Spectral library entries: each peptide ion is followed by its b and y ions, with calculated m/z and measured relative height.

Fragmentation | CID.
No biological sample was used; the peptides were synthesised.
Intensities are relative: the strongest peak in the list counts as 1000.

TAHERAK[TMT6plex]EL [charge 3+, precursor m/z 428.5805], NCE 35
173.0921; 45 (b2+)
310.1510; 45 (b3+)
333.6695; 23 (b6++)
423.2740; 136 (y5++)
487.7953; 387 (y6++)
512.2985; 68 (b7++)
556.3247; 1000 (y7++)
576.8198; 45 (b8++)
591.8433; 45 (y8++)

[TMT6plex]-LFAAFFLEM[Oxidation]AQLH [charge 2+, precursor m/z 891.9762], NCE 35
343.2543; 160 (b1+)
372.6709; 130 (y6++)
397.2194; 100 (y3+)
468.2565; 40 (y4+)
490.3227; 120 (b2+)
561.3598; 310 (b3+)
576.2813; 40 (y9++)
611.7999; 30 (y10++)
615.2919; 190 (y5+)
632.3969; 590 (b4+)
647.3184; 70 (y11++)
744.3345; 310 (y6+)
779.4653; 410 (b5+)
857.4186; 260 (y7+)
926.5338; 1000 (b6+)
1004.4870; 280 (y8+)
1039.6178; 810 (b7+)
1151.5554; 290 (y9+)
1168.6604; 860 (b8+)
1222.5925; 190 (y10+)
1315.6958; 210 (b9+)
1386.7329; 20 (b10+)
1440.6980; 240 (y12+)
1514.7915; 520 (b11+)
1627.8756; 730 (b12+)

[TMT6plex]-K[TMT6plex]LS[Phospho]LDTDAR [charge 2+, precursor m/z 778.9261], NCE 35
246.1561; 1000 (y2+)
289.1324; 20 (y5++)
345.6745; 50 (y6++)
361.1830; 50 (y3+)
429.1737; 20 (y7++)
462.2307; 560 (y4+)
485.7157; 20 (y8++)
490.8009; 20 (b4++)
548.3144; 40 (b5++)
577.2576; 120 (y5+)
587.4281; 190 (b1+)
656.3517; 70 (b7++)
690.3417; 330 (y6+)
691.8703; 180 (b8++)
700.5121; 480 (b2+)
857.3400; 100 (y7+)
867.5105; 40 (b3+)
970.4241; 80 (y8+)
980.5946; 60 (b4+)
1095.6216; 530 (b5+)
1196.6692; 50 (b6+)
1311.6962; 770 (b7+)
1382.7333; 90 (b8+)

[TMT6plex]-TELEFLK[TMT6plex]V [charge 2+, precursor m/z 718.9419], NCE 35
331.2179; 50 (b1+)
460.2605; 210 (b2+)
475.3441; 160 (y2+)
489.3153; 20 (y6++)
553.8365; 10 (y7++)
573.3445; 100 (b3+)
588.4282; 180 (y3+)
660.4024; 1000 (b7++)
702.3871; 280 (b4+)
735.4966; 190 (y4+)
849.4556; 110 (b5+)
864.5392; 160 (y5+)
962.5396; 90 (b6+)
977.6233; 140 (y6+)
1106.6659; 70 (y7+)

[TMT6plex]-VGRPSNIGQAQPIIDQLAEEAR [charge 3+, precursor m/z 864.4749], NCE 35
329.2386; 40 (b1+)
375.1987; 50 (y3+)
386.2601; 10 (b2+)
420.7481; 20 (b6++)
477.2901; 20 (b7++)
504.2412; 50 (y4+)
505.8009; 50 (b8++)
522.7697; 10 (y9++)
542.3612; 30 (b3+)
569.8301; 230 (b9++)
575.2784; 100 (y5+)
579.3117; 20 (y10++)
605.3487; 300 (b10++)
627.8381; 140 (y11++)
669.3780; 1000 (b11++)
688.3624; 100 (y6+)
691.8674; 20 (y12++)
717.9044; 110 (b12++)
726.4460; 40 (b5+)
727.3859; 30 (y13++)
774.4464; 300 (b13++)
791.4152; 40 (y14++)
816.4210; 370 (y7+)
819.9259; 60 (y15++)
830.9885; 270 (b14++)
840.4889; 90 (b6+)
876.4680; 20 (y16++)
888.5019; 550 (b15++)
931.4479; 290 (y8+)
933.4894; 30 (y17++)
952.5312; 150 (b16++)
953.5730; 60 (b7+)
977.0054; 10 (y18++)
1009.0732; 130 (b17++)
1010.5944; 60 (b8+)
1025.5319; 20 (y19++)
1044.5320; 370 (y9+)
1103.5824; 20 (y20++)
1109.1130; 130 (b19++)
1132.0931; 110 (y21++)
1138.6531; 80 (b9+)
1157.6161; 90 (y10+)
1173.6344; 180 (b20++)
1209.6902; 280 (b10+)
1254.6688; 920 (y11+)
1337.7487; 260 (b11+)
1382.7274; 50 (y12+)
1453.7645; 30 (y13+)
1547.8855; 20 (b13+)
1638.8446; 10 (y15+)

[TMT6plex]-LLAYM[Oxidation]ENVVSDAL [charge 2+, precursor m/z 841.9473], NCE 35
343.2543; 120 (b1+)
405.1980; 200 (y4+)
456.3383; 240 (b2+)
504.2664; 240 (y5+)
527.3754; 400 (b3+)
603.3348; 40 (y6+)
690.4388; 320 (b4+)
717.3777; 80 (y7+)
966.5168; 200 (b6+)
993.4557; 160 (y9+)
1080.5597; 200 (b7+)
1156.5190; 240 (y10+)
1179.6282; 1000 (b8+)
1227.5562; 160 (y11+)
1278.6965; 880 (b9+)
1340.6403; 120 (y12+)
1365.7285; 80 (b10+)
1480.7555; 40 (b11+)

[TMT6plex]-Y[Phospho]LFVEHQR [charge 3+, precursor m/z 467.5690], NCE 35
175.1190; 80 (y1+)
220.6219; 350 (y3++)
285.1432; 100 (y4++)
303.1775; 310 (y2+)
334.6774; 320 (y5++)
408.2116; 30 (y6++)
440.2365; 610 (y3+)
473.1999; 50 (b1+)
549.7648; 230 (b6++)
569.2791; 860 (y4+)
586.2839; 430 (b2+)
613.7941; 80 (b7++)
668.3475; 150 (y5+)
733.3524; 1000 (b3+)
815.4158; 10 (y6+)
832.4208; 290 (b4+)
961.4634; 160 (b5+)

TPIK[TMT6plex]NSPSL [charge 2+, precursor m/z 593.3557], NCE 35
199.1077; 10 (b2+)
219.1339; 50 (y2+)
312.1918; 90 (b3+)
316.1867; 620 (y3+)
392.2499; 30 (b5++)
403.2187; 110 (y4+)
435.7660; 160 (b6++)
437.7634; 10 (y6++)
484.2923; 130 (b7++)
494.3055; 100 (y7++)
517.2617; 90 (y5+)
527.8083; 440 (b8++)
542.8318; 220 (y8++)
669.4497; 240 (b4+)
783.4926; 200 (b5+)
870.5247; 1000 (b6+)
874.5195; 270 (y6+)
987.6036; 50 (y7+)

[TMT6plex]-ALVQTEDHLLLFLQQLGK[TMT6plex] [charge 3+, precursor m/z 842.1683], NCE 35
273.6943; 14 (y3++)
301.2073; 55 (b1+)
337.7236; 27 (y4++)
376.2757; 356 (y1+)
401.7528; 27 (y5++)
414.2914; 68 (b2+)
433.2972; 438 (y2+)
458.2949; 27 (y6++)
513.3598; 41 (b3+)
531.8291; 96 (y7++)
546.3813; 329 (y3+)
562.3009; 370 (b8++)
588.3711; 55 (y8++)
618.8429; 589 (b9++)
641.4184; 55 (b4+)
674.4398; 288 (y4+)
675.3849; 849 (b10++)
701.4552; 68 (y10++)
731.9270; 1000 (b11++)
742.4661; 137 (b5+)
769.9846; 370 (y11++)
802.4984; 370 (y5+)
805.4612; 794 (b12++)
827.4981; 164 (y12++)
862.0032; 301 (b13++)
871.5087; 82 (b6+)
892.0194; 14 (y13++)
915.5825; 233 (y6+)
926.0325; 493 (b14++)
942.5433; 27 (y14++)
986.5356; 110 (b7+)
990.0618; 808 (b15++)
1006.5725; 55 (y15++)
1046.6039; 849 (b16++)
1056.1067; 41 (y16++)
1062.6509; 205 (y7+)
1075.1146; 192 (b17++)
1112.6488; 27 (y17++)
1123.5945; 27 (b8+)
1175.7350; 260 (y8+)
1236.6786; 55 (b9+)
1288.8190; 55 (y9+)
1349.7626; 41 (b10+)
1401.9031; 14 (y10+)
1462.8467; 27 (b11+)
1609.9152; 27 (b12+)